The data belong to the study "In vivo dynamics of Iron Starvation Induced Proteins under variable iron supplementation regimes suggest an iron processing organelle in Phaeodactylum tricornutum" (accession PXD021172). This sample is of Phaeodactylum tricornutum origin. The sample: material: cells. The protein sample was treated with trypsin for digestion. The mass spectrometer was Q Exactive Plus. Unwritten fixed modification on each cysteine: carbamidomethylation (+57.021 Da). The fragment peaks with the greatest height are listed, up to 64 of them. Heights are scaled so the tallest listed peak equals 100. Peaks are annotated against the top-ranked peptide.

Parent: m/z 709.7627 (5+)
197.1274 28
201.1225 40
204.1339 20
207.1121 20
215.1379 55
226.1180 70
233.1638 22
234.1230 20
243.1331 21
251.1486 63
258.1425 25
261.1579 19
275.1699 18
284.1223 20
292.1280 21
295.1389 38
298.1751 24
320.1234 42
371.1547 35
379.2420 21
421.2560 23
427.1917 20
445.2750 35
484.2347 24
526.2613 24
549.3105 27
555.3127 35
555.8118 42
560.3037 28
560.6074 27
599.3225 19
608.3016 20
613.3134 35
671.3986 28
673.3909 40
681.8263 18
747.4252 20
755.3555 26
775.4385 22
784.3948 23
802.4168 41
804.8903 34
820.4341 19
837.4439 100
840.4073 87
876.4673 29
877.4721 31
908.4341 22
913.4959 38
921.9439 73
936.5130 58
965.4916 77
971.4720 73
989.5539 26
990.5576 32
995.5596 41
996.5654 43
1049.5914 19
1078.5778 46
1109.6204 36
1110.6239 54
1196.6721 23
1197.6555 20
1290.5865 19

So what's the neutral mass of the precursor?
From (m/z − 1.00728) × 5 we get 3543.777 Da.

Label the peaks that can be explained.
251.1486: b2
258.1425: y2-NH3
275.1699: y2
371.1547: int(PTGD)
379.2420: b3
427.1917: int(PQSN)
445.2750: y4
526.2613: int(PQSNV)
560.3037: y5
560.6074: b15 3+
673.3909: y6
681.8263: b12 2+
755.3555: b13 2+
802.4168: y7
804.8903: b14 2+
840.4073: b15 2+
921.9439: b16 2+
965.4916: y8
971.4720: b17 2+
1078.5778: y9

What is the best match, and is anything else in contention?
1) IHKPTGDEEAFHFVAYVPQSNVLYELDGLQK: near certain, 99%

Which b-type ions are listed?
b2, b3, b12, b13, b14, b15, b16 and b17.

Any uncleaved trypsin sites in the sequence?
No missed cleavages.